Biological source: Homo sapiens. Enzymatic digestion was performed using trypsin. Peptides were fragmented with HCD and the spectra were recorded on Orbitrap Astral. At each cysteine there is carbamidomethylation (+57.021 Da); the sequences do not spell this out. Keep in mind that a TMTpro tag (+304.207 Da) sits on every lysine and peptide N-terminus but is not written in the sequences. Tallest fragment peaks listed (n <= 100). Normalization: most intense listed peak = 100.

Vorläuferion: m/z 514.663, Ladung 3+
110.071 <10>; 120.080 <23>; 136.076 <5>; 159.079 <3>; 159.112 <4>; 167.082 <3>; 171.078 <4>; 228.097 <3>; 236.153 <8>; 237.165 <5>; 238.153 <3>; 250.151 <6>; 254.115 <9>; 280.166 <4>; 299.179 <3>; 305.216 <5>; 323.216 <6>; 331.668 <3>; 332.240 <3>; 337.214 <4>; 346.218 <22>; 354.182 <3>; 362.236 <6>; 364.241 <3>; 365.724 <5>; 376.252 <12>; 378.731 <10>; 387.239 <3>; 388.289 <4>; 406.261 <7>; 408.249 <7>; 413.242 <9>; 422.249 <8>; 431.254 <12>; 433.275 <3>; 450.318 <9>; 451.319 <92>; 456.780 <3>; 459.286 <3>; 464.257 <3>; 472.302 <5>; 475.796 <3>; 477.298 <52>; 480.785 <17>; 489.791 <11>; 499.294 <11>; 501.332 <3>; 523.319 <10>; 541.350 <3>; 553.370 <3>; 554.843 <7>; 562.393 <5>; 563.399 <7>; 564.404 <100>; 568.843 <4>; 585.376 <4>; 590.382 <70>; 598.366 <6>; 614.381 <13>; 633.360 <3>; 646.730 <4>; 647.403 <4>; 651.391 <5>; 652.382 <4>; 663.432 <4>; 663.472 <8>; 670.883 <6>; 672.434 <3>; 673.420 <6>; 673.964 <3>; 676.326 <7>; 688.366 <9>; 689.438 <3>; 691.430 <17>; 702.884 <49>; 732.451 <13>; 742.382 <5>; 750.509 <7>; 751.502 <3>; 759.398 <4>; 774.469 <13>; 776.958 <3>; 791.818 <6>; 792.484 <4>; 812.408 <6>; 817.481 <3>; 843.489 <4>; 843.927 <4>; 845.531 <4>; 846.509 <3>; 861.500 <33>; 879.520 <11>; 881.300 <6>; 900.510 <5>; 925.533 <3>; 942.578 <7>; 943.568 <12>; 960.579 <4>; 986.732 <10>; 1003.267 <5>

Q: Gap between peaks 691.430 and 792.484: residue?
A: The gap comes to 101.054. The residue that fits is threonine (T), residue mass 101.048.

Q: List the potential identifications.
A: TALTTSVLK (almost certain)

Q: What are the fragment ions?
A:
  305.216 cleaved tag
  332.240 y3++
  406.261 b1
  451.319 y1
  459.286 b2-H2O
  477.298 b2
  562.393 a3
  564.404 y2
  590.382 b3
  663.432 a4
  663.472 y3
  673.420 b4-H2O
  691.430 b4
  750.509 y4
  774.469 b5-H2O
  792.484 b5
  861.500 b6-H2O

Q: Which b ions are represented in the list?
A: b1, b2, b3, b4 and b5.